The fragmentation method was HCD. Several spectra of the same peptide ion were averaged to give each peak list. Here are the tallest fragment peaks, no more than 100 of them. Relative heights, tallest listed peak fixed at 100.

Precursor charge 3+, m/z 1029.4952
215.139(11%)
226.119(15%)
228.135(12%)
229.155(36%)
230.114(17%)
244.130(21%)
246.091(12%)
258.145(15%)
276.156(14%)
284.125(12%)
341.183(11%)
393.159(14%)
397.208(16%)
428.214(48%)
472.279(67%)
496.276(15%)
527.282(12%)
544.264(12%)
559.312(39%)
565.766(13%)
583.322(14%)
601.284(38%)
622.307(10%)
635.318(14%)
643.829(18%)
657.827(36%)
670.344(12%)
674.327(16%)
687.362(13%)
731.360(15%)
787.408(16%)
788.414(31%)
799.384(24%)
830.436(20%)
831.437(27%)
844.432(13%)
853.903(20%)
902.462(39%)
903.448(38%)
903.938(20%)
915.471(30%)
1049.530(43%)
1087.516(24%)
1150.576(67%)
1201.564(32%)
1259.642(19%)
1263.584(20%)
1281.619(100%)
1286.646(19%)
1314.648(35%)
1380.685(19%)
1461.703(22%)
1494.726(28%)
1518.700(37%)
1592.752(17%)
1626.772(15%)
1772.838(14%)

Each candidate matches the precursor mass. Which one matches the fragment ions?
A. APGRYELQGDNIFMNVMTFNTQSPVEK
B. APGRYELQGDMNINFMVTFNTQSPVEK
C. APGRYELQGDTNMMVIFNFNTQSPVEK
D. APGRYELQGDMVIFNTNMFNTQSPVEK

The answer is A.

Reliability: 99%
Explained peaks: 226.12 = b3 | 228.14 = int(NI) | 230.11 = int(TQ) | 246.09 = int(MN) | 258.15 = y2-18 | 276.16 = y2 | 393.16 = int(FMN) | 428.21 = int(ELQG) | 472.28 = y4 | 544.26 = b10(2+) | 559.31 = y5 | 601.28 = b11(2+) | 657.83 = b12(2+) | 670.34 = y6-17 | 674.33 = b6 | 687.36 = y6 | 731.36 = b13(2+) | 787.41 = b7 | 788.41 = y7 | 853.90 = b15(2+) | 902.46 = y8 | 915.47 = b8 | 1049.53 = y9 | 1087.52 = b10 | 1150.58 = y10 | 1201.56 = b11 | 1281.62 = y11 | 1286.65 = a12 | 1314.65 = b12 | 1380.69 = y12 | 1461.70 = b13 | 1494.73 = y13 | 1592.75 = b14 | 1772.84 = y15